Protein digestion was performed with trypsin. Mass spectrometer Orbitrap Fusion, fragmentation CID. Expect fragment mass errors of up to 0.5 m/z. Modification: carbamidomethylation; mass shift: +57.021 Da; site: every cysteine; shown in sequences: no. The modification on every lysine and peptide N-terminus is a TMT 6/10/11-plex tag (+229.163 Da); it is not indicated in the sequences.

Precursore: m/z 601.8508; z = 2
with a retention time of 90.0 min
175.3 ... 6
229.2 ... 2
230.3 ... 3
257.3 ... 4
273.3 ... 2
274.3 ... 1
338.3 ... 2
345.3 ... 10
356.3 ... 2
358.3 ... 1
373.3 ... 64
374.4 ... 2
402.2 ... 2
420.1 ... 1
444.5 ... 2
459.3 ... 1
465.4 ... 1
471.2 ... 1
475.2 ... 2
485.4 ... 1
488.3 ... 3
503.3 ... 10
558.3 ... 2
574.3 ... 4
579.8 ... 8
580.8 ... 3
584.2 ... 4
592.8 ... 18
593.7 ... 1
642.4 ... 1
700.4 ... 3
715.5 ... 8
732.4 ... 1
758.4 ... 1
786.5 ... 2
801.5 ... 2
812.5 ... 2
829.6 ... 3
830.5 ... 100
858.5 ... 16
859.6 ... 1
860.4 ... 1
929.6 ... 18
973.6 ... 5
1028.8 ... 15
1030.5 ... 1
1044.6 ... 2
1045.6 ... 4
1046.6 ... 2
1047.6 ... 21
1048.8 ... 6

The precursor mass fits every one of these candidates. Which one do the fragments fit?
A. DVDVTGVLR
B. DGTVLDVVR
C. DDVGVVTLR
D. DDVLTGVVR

Option B.

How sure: secure
Assigned peaks:
* 175.3 = y1
* 373.3 = y3
* 488.3 = y4
* 700.4 = y6
* 801.5 = y7
* 858.5 = y8
* 345.3 = b1
* 503.3 = b3
* 715.5 = b5
* 830.5 = b6
* 929.6 = b7
* 1028.8 = b8
* 257.3 = y2-NH3
* 356.3 = y3-NH3
* 574.3 = a4
* 592.8 = p-H2O++
* 859.6 = y8 iso1